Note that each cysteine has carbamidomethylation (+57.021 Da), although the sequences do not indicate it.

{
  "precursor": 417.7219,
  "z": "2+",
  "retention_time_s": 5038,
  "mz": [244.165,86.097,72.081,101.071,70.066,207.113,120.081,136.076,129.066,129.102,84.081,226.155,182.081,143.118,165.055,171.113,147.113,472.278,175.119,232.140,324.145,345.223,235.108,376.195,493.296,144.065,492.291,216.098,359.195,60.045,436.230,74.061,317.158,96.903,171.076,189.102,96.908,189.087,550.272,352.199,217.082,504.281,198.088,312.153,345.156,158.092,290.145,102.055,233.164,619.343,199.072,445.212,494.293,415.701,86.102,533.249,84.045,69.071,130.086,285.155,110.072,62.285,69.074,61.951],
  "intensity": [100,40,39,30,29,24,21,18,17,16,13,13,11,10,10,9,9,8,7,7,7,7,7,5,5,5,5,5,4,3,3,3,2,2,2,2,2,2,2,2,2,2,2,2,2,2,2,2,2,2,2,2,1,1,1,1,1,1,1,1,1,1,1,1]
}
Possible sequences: {"GASFLDPK": 0.99}
Mods: none | Elemental formula: C38H59N9O12 | Calculated monoisotopic mass: 833.4283 Da | Error: +1.1 ppm | Intensity explained: 63% | Precursor neutral mass: 833.429 Da
Interpreted peaks: {"147.113": "y1 +K", "244.165": "y2 +P", "359.195": "y3 +D", "472.278": "y4 +L", "619.343": "y5 +F", "129.066": "b2 +GA", "216.098": "b3 +S", "129.102": "y1-18", "130.086": "y1-17", "226.155": "y2-18", "198.088": "b3-18", "345.156": "b4-18", "101.071": "a2", "207.113": "int SF-28", "235.108": "int SF", "60.045": "immonium S", "70.066": "immonium P", "84.081": "immonium K-17", "86.097": "immonium L/I", "120.081": "immonium F"}

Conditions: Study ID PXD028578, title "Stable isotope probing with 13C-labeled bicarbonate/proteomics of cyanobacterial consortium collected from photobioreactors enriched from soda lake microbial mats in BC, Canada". Stable isotope probing with 13C-bicarbonate combined with metaproteomics was used to follow carbon transfer from the cyanobacterium Candidatus Phormidium alkaliphilum to heterotrophic members of an alkaliphilic soda-lake consortium. Cultures from a stirred photobioreactor received 2% 13C bicarbonate under a 16:8 h light:dark cycle. Samples were taken initially and at the end of each day and night over two days. Sample conditions: organism: cyanobacterial consortium (Candidatus Phormidium alkaliphilum with heterotrophic bacteria); material: cell pellet; treatment: 13C-bicarbonate (2% 13C); setting: stirred photobioreactor, 16:8 h light:dark. Digestion protease: trypsin. Peptides were fragmented with HCD and the spectra were recorded on Q Exactive.